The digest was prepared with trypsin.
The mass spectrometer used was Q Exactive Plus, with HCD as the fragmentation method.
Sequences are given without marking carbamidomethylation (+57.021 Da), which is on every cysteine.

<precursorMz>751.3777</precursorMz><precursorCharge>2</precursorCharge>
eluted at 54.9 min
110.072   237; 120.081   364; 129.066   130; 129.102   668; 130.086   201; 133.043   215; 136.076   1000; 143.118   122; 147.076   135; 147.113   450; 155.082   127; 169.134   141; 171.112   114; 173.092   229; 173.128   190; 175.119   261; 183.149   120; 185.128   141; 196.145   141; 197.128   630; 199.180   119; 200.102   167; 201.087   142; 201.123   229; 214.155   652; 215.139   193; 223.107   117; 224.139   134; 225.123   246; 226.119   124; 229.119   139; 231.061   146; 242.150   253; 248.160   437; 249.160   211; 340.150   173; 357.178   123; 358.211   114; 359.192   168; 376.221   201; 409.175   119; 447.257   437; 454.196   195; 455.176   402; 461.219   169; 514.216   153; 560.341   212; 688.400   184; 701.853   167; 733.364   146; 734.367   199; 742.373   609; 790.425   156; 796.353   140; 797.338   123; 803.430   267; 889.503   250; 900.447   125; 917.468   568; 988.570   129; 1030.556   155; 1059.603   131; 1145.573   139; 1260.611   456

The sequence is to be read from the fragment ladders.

Precursor record: m/z 751.3777 | charge 2+ | neutral mass 1500.741 Da.

y ions read from the C-terminal end; the starting point is water plus a proton (19.018):
y1 147.113: +128.095 = K
y2 248.160: +101.047 = T
y3 376.221: +128.061 = Q
y4 447.257: +71.036 = A
y5 560.341: +113.084 = L/I
y6 688.400: +128.059 = Q
y7 803.430: +115.030 = D
y8 917.468: +114.038 = N
y9 1030.556: +113.088 = L/I
y10 1145.573: +115.017 = D
y11 1260.611: +115.038 = D
Subtract the last y ion from the whole peptide (MH+): 241.14 = tentatively L/I + Q, order unknown

b ladder, starting at 1.007 for a proton, read from the N-terminus:
b2 242.150: +241.143 = tentatively L/I + Q, order unknown
b3 357.178: +115.028 = D

Together the steps give <gap 241.143>DDLNDQLAQTK, with each open stretch written as its mass. Each L may be isoleucine.

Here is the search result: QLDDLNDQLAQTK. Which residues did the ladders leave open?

The gap of 241.143 is QL, calculated 241.143.
Peptide mass: 1500.742 Da (calculated).

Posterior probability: 0.99
Assigned peaks:
147.113,y1+
248.160,y2+
376.221,y3+
447.257,y4+
560.341,y5+
688.400,y6+
803.430,y7+
917.468,y8+
1030.556,y9+
1145.573,y10+
1260.611,y11+
242.150,b2+
357.178,b3+
129.102,y1-H2O+
130.086,y1-NH3+
358.211,y3-H2O+
359.192,y3-NH3+
900.447,y8-NH3+
224.139,b2-H2O+
225.123,b2-NH3+
340.150,b3-NH3+
454.196,b4-H2O+
455.176,b4-NH3+
796.353,b7-H2O+
797.338,b7-NH3+
214.155,a2+
742.373,p-H2O++
185.128,int. LA
200.102,int. AQ
201.123,int. LD-CO
229.119,int. LD
231.061,int. DD